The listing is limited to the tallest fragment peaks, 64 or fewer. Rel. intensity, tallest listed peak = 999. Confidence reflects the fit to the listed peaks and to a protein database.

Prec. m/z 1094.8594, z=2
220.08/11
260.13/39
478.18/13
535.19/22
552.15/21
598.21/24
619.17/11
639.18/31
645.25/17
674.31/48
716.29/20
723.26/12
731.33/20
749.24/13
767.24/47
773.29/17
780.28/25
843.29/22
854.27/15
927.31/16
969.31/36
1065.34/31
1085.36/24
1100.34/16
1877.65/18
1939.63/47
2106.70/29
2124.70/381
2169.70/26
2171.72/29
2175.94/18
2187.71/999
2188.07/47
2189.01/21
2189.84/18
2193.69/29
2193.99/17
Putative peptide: SC(cam)SC(cam)GSGASDMGGM(ox)GGMGGMGMM
Est. probability: 25%
Lower-ranked matches: SC(cam)SC(cam)GSGASDMGGMGGM(ox)GGMGMM (confidence 20%); SC(cam)SC(cam)GSGASDMGGMGGMGGM(ox)GMM (confidence 20%); SC(cam)SC(cam)GSGASDMGGMGGMGGMGM(ox)M (confidence 20%)
Too few site-determining ions to place the modification firmly.
From protein: Chaperonin GroEL (groEL, B2UKV8)
Location: 528-550
Taxon: Akkermansia muciniphila
Assignments (best match):
- b5, 552.15
- b6 +S, 639.18
- b8 +GA, 767.24
- b9 +S, 854.27
- b10 +D, 969.31
- b11 +M, 1100.34
- b8-H2O, 749.24
- a2, 220.08

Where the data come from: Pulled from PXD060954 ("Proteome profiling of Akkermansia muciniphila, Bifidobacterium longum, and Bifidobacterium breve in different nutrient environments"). Organism of origin: Akkermansia muciniphila ATCC BAA-835. The peptides come from proteins digested with trypsin. Spectra from timsTOF Pro.